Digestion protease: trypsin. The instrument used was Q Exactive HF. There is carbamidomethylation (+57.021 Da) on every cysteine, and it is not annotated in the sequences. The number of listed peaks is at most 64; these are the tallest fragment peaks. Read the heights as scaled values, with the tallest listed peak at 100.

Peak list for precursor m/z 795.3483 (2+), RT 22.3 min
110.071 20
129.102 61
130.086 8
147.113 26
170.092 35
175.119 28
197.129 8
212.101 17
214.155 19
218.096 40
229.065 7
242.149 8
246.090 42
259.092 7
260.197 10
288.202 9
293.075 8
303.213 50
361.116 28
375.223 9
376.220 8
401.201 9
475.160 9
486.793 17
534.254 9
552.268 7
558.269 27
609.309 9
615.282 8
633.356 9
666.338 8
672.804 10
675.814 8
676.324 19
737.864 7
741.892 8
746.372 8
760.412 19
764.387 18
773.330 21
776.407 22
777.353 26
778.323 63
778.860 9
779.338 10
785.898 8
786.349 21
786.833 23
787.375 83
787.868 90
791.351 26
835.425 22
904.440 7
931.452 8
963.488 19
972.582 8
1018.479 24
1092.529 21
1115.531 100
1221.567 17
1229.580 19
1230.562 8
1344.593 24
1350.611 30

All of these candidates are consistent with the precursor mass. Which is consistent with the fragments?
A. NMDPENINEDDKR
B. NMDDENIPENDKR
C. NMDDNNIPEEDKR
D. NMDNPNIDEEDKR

Pick D, NMDNPNIDEEDKR.

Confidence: confident, 99%
Fragment annotation: {"y1 +R": 175.119, "y2 +K": 303.213, "y5 +EED": 676.324, "y6 +D": 791.351, "y7 +I": 904.440, "y8 +N": 1018.479, "y9 +P": 1115.531, "y9(2+)": 558.269, "y10 +N": 1229.580, "y11 +D": 1344.593, "y11(2+)": 672.804, "b2 +NM": 246.090, "b3 +D": 361.116, "b4 +N": 475.160, "b2-NH3": 229.065, "a2": 218.096, "precursor-NH3(2+)": 786.833}